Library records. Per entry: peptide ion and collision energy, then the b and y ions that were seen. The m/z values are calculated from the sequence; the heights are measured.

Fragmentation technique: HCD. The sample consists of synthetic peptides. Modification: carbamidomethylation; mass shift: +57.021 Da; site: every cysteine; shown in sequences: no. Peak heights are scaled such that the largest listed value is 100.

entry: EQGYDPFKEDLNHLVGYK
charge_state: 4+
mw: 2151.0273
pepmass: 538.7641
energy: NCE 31
m/z,rel_int,assignment
147.113,18,y1
258.108,5,b2
310.176,6,y2
358.708,12,y6++
367.198,17,y3
415.730,6,y7++
439.238,2,y11+++
466.266,26,y4
472.272,12,y8++
488.261,5,y12+++
520.612,100,y13+++
529.785,7,y9++
558.954,36,y14+++
579.350,18,y5
594.306,12,y10++
613.309,7,y15+++
632.316,57,y16+++
658.354,22,y11++
716.409,9,y6
731.888,16,y12++
780.414,39,y13++
830.452,7,y7
837.928,13,y14++
943.536,2,y8
1058.563,2,y9
1187.605,4,y10

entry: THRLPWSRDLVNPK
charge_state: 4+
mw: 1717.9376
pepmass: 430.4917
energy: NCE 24
m/z,rel_int,assignment
147.113,9,y1
198.111,11,b3++
239.114,12,b2
244.166,21,y2
254.653,16,b4++
303.180,5,b5++
343.198,2,y6++
358.208,5,y3
383.869,9,b9+++
395.215,12,b3
396.219,7,b6++
404.556,21,y10+++
421.563,9,b10+++
454.586,11,b11+++
457.277,4,y4
464.764,18,y8++
492.600,45,b12+++
494.284,75,y12+++
508.299,11,b4
539.971,100,y13+++
557.804,25,y9++
570.361,4,y5
575.299,5,b9++
606.330,39,y10++
631.841,11,b10++
662.872,2,y11++
681.375,25,b11++
738.397,20,b12++

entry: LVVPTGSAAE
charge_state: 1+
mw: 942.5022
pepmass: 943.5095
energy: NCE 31
m/z,rel_int,assignment
213.160,12,b2
219.098,3,y2
312.228,3,b3
434.188,3,y5
535.236,4,y6
632.289,100,y7
725.419,5,b8
731.357,16,y8

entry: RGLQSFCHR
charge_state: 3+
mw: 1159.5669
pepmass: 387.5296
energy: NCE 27
m/z,rel_int,assignment
156.593,5,y2++
175.119,29,y1
214.130,7,b2
228.140,11,b4++
236.608,11,y3++
271.656,2,b5++
310.142,11,y4++
312.178,33,y2
327.214,46,b3
353.658,7,y5++
455.272,39,b4
472.209,100,y3
493.735,1,b8++
502.740,4,y8++
542.305,43,b5
619.277,33,y4
706.309,35,y5
849.404,2,b7

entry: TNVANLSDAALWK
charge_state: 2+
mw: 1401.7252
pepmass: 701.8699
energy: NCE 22
m/z,rel_int,assignment
147.113,10,y1
216.098,77,b2
315.166,62,b3
333.192,21,y2
386.203,28,b4
446.276,13,y3
500.246,11,b5
517.313,8,y4
588.350,8,y5
594.325,11,y11++
613.330,22,b6
651.346,3,y12++
700.362,2,b7
703.377,15,y6
790.409,85,y7
815.389,3,b8
886.427,1,b9
903.493,34,y8
957.464,5,b10
1017.536,70,y9
1070.548,8,b11
1088.573,100,y10
1187.642,36,y11
1256.627,4,b12